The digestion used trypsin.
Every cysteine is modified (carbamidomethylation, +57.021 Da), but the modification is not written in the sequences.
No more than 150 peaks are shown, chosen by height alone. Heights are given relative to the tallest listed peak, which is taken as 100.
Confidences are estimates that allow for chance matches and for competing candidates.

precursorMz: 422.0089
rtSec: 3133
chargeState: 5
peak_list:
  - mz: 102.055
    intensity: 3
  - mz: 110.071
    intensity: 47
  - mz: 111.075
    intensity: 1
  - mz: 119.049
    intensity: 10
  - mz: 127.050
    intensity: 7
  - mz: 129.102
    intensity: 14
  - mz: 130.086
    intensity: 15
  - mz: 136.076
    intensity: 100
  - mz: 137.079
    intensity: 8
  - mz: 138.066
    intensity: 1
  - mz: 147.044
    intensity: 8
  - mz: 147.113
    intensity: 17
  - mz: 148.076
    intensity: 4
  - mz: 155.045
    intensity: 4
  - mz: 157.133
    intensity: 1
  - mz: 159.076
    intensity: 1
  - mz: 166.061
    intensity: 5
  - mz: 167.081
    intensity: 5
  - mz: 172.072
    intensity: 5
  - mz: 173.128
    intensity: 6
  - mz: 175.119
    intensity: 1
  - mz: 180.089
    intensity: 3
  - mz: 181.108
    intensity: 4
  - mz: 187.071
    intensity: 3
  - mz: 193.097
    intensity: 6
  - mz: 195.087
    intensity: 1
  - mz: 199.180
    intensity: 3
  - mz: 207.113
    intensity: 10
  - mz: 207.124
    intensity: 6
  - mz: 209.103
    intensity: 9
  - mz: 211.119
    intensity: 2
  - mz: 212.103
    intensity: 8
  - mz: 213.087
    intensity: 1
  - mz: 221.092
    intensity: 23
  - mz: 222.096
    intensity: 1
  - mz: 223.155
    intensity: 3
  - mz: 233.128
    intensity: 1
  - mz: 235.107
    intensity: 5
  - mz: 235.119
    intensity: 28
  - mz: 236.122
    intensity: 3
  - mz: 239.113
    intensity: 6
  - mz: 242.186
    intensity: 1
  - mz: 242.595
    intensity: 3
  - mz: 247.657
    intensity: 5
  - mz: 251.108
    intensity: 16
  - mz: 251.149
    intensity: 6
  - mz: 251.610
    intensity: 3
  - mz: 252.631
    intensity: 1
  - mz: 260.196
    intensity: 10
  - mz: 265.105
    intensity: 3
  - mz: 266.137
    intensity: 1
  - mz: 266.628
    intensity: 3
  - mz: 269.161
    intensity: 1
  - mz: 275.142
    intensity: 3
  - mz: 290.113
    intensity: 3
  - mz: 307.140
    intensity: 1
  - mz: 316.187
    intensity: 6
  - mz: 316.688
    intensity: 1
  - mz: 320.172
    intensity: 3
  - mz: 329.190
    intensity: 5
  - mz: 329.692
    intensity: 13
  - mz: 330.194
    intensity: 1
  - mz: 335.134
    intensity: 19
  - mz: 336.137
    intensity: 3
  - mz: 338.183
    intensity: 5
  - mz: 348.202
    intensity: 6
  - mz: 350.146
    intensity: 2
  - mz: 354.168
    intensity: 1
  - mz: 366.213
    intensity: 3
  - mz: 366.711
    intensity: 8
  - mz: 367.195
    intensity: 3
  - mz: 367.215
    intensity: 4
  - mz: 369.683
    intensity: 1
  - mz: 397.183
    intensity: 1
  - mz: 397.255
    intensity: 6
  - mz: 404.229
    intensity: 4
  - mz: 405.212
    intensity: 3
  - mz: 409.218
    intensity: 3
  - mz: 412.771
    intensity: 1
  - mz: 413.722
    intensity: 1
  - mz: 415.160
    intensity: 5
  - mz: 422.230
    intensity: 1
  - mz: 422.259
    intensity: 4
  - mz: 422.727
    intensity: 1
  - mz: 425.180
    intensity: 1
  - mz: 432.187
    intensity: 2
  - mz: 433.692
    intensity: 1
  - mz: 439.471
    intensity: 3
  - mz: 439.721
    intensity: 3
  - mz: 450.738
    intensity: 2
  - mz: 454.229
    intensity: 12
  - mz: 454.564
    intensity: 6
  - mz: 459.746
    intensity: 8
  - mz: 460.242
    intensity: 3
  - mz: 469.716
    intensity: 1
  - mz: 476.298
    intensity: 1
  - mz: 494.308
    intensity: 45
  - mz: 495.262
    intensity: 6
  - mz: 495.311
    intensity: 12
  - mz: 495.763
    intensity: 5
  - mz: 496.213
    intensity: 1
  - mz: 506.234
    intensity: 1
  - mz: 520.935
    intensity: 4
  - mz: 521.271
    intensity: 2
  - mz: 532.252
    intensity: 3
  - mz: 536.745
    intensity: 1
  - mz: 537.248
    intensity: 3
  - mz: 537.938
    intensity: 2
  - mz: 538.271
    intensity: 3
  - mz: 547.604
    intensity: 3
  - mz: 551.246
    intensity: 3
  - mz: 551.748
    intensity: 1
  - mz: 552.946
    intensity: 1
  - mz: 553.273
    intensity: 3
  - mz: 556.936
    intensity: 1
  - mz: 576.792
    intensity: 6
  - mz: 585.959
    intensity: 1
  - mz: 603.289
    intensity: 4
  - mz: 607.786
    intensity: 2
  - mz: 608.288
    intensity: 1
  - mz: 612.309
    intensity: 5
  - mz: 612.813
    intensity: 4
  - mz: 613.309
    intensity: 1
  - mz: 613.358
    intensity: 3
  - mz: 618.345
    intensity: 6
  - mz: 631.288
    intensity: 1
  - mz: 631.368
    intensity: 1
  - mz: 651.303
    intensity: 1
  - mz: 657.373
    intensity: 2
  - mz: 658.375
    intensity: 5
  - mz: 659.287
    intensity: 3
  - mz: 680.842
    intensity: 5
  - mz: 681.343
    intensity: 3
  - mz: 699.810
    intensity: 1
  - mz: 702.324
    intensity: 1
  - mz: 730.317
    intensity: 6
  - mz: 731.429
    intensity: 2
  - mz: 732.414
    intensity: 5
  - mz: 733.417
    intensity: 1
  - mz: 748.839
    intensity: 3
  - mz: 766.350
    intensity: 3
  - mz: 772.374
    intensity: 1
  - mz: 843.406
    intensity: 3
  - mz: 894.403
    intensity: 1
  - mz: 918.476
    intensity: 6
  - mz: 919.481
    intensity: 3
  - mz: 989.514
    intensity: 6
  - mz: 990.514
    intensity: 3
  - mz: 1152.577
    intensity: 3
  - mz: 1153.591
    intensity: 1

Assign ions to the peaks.
147.11 is y1 +K; 260.20 is y2 +I; 397.26 is y3 +H; 494.31 is y4 +P; 247.66 is y4++; 631.37 is y5 +H; 316.19 is y5++; 732.41 is y6 +T; 366.71 is y6++; 918.48 is y8 +GE; 459.75 is y8++; 989.51 is y9 +A; 495.26 is y9++; 1152.58 is y10 +Y; 576.79 is y10++; 612.31 is y11++ +A; 680.84 is y12++ +H; 454.23 is y12+++; 520.94 is y14+++ +SL; 221.09 is b2 +YG; 335.13 is b3 +N; 432.19 is b4 +P; 129.10 is y1-H2O; 130.09 is y1-NH3; 242.19 is y2-H2O; 476.30 is y4-H2O; 450.74 is y8-H2O++; 415.16 is b4-NH3; 433.69 is b8-NH3++; 193.10 is a2; 307.14 is a3; 159.08 is internal GE-CO; 172.07 is internal GN; 181.11 is internal HA-CO; 187.07 is internal GE; 207.11 is internal AY-CO; 207.12 is internal HP-CO; 209.10 is internal HA; 211.12 is internal TH-CO; 212.10 is internal NP; 223.16 is internal LH-CO; 235.11 is internal AY; 235.12 is internal HP; 239.11 is internal TH; 251.15 is internal LH; 320.17 is internal SLH-H2O; 338.18 is internal SLH; 348.20 is internal PHI; 409.22 is internal SLHA; 425.18 is internal GETH; 102.06 is Imm-E; 110.07 is Imm-H; 136.08 is Imm-Y; 111.08 is Imm-H M+1; 137.08 is Imm-Y M+1; 222.10 is b2 M+1; 236.12 is internal HP M+1; 316.69 is y5++ M+1; 336.14 is b3 M+1; 367.22 is y6++ M+1; 454.56 is y12+++ M+1; 495.31 is y4 M+1; 495.76 is y9++ M+1; 521.27 is y14+++ M+1; 612.81 is y11++ M+1; 613.31 is y11++ M+2; 681.34 is y12++ M+1; 733.42 is y6 M+1; 919.48 is y8 M+1; 990.51 is y9 M+1; 1153.59 is y10 M+1

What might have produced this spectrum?
YGNPNSLHAYAGETHPHIK
P(correct): 0.99